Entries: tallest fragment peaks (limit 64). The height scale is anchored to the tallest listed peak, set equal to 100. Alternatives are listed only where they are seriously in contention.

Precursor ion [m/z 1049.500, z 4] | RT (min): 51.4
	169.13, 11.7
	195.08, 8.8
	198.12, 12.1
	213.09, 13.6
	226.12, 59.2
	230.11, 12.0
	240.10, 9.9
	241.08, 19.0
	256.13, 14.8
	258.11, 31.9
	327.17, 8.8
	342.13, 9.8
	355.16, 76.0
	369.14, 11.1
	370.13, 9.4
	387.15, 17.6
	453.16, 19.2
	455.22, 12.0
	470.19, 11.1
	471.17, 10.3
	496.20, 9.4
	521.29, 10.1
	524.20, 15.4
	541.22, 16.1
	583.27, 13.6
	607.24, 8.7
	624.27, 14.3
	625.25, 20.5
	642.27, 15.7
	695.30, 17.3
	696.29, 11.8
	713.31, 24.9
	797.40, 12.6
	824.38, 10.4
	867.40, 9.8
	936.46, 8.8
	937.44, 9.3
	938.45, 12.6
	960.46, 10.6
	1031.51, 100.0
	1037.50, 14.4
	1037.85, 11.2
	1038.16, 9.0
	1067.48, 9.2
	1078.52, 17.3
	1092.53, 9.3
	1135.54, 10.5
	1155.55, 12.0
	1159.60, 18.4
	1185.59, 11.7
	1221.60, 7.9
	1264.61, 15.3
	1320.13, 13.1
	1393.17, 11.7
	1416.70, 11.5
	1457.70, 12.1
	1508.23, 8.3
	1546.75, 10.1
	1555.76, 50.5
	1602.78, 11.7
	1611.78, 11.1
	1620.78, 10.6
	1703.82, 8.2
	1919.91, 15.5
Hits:
1. QEETATAPQEPVEEQSATIHVSETWEQKPHFESSTVK (highly likely, 90%)
PTMs: none
Calculated monoisotopic mass: 4193.9665 Da
Backbone bonds with an ion: 17 of 36
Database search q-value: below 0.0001
Organism: Zalophus californianus
Precursor neutral mass: 4193.971 Da
Identified fragments:
521.29: y5
797.40: y7
1031.51: y9
1159.60: y10
1416.70: y12
1602.78: y13
1703.82: y14
1919.91: y16
960.46: y16++
1078.52: y18++
1185.59: y20++
1264.61: y22++
1393.17: y24++
1457.70: y25++
1555.76: y27++
1037.50: y27+++
1155.55: y30+++
258.11: b2
387.15: b3
1320.13: y23-NH3++
1546.75: y27-H2O++
1611.78: y28-NH3++
240.10: b2-H2O
241.08: b2-NH3
369.14: b3-H2O
370.13: b3-NH3
470.19: b4-H2O
471.17: b4-NH3
541.22: b5-H2O
642.27: b6-H2O
713.31: b7-H2O
1067.48: b10-H2O
230.11: a2
198.12: internal-PQ-CO
226.12: internal-PQ
355.16: internal-PQE
455.22: internal-EPVE
583.27: internal-PVEEQ

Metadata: This one is from Zalophus californianus. Proteomics of cerebrospinal fluid from stranded California sea lions to find candidate biomarkers of domoic acid toxicosis. Animals were grouped as acute toxicosis (n=8), chronic toxicosis (n=19) or no toxicosis (n=13), with 40 post-mortem CSF samples analysed label-free. Digestion of the proteins employed trypsin. Acquisition instrument: Orbitrap Fusion Lumos.